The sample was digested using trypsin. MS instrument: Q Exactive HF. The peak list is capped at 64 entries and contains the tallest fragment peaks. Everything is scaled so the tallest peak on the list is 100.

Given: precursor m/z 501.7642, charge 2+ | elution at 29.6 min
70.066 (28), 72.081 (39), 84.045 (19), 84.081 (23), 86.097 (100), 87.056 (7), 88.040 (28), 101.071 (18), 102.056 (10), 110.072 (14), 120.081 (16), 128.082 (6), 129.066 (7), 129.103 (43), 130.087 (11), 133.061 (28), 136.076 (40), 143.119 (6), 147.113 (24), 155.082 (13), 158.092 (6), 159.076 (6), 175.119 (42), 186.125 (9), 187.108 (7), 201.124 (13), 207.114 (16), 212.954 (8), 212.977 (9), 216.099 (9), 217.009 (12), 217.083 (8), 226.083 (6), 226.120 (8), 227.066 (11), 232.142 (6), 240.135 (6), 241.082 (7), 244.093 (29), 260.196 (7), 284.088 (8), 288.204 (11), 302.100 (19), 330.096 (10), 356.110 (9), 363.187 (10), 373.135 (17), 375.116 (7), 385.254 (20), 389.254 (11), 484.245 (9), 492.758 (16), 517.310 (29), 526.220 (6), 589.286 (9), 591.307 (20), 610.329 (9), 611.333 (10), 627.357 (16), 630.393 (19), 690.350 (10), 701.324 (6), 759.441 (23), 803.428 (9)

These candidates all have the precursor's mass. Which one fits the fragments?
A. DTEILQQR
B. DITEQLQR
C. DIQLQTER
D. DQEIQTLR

D = DQEIQTLR.

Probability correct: 0.99
Annotated peaks: [(86.097, "imm(L/I)"), (175.119, "y1+"), (244.093, "b2+"), (517.310, "y4+"), (88.040, "a1+"), (759.441, "y6+"), (84.045, "imm(E-H2O)"), (630.393, "y5+"), (101.071, "imm(Q)"), (373.135, "b3+"), (492.758, "p-H2O++"), (288.204, "y2+"), (389.254, "y3+"), (227.066, "b2-NH3+"), (102.056, "imm(E)"), (216.099, "a2+"), (356.110, "b3-NH3+"), (226.083, "b2-H2O+"), (158.092, "y1-NH3+")]